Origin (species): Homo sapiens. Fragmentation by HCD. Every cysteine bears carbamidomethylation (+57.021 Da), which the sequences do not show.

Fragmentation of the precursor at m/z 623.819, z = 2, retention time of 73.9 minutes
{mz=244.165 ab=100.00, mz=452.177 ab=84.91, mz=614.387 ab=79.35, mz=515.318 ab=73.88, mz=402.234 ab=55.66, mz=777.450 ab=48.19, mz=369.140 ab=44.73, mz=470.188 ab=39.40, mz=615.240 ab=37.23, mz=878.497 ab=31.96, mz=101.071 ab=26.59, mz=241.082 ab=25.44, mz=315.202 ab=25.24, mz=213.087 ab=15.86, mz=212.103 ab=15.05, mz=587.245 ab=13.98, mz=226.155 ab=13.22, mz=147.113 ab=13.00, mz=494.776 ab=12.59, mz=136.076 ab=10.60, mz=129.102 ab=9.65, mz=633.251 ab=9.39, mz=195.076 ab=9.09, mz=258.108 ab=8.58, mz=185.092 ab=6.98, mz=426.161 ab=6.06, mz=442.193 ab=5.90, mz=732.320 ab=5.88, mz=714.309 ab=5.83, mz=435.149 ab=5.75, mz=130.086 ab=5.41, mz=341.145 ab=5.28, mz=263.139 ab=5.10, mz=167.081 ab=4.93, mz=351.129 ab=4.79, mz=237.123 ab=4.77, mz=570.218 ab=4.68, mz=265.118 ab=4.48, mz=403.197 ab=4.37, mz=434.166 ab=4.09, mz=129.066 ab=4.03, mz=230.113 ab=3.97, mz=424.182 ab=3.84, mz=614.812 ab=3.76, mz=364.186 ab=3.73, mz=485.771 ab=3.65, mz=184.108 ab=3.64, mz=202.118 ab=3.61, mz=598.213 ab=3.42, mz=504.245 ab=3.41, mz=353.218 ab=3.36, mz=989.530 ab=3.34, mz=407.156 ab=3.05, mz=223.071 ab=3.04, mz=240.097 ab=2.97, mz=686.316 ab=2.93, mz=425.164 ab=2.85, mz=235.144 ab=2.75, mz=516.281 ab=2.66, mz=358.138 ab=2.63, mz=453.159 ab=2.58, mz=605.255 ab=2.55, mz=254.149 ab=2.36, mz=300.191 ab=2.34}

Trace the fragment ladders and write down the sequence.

Since the precursor at m/z 623.819 has charge 2+, its neutral mass is 1245.623 Da.

y ions, from the C-terminus, starting at water plus a proton (19.018):
y1 147.113: +128.095 = K
y2 244.165: +97.052 = P
y3 315.202: +71.037 = A
y4 402.234: +87.032 = S
y5 515.318: +113.084 = L/I
y6 614.387: +99.069 = V
y7 777.450: +163.063 = Y
y8 878.497: +101.047 = T
Subtract the last y ion from the whole peptide (MH+): 368.13 = a stretch that the mass alone does not identify

The b series goes from the N-terminus, and its starting value is a proton (1.007):
b ion 241.082: +240.075 = a stretch that the mass alone does not identify
b ion 369.140: +128.058 = Q
b ion 470.188: +101.048 = T
b ion 633.251: +163.063 = Y
b ion 732.320: +99.069 = V

Together the steps give [240.075]QTYVLSAPK, with each open stretch written as its mass. L stands for leucine or isoleucine, which have the same mass.

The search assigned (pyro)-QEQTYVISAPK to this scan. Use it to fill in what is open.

240.075 = (pyro)-QE (calculated 240.075)
Calculated mass 1245.624 Da; observed 1245.623 Da.

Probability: 99%
Ion assignments:
- 101.07: Q immonium
- 129.10: y1-H2O
- 130.09: y1-NH3
- 136.08: Y immonium
- 147.11: y1
- 202.12: internal-QT-CO
- 212.10: internal-QT-H2O
- 213.09: a2
- 223.07: b2-H2O
- 226.16: y2-H2O
- 230.11: internal-QT
- 235.14: internal-YV-CO
- 237.12: internal-TY-CO
- 240.10: internal-EQ-H2O
- 241.08: b2
- 244.17: y2
- 258.11: internal-EQ
- 263.14: internal-YV
- 265.12: internal-TY
- 300.19: internal-VIS
- 315.20: y3
- 341.15: a3
- 351.13: b3-H2O
- 364.19: internal-TYV
- 369.14: b3
- 402.23: y4
- 442.19: a4
- 452.18: b4-H2O
- 453.16: b4-NH3
- 470.19: b4
- 494.78: y9-H2O 2+
- 515.32: y5
- 605.26: a5
- 614.39: y6
- 614.81: precursor-H2O 2+
- 615.24: b5-H2O
- 633.25: b5
- 714.31: b6-H2O
- 732.32: b6
- 777.45: y7
- 878.50: y8
- 989.53: y9-NH3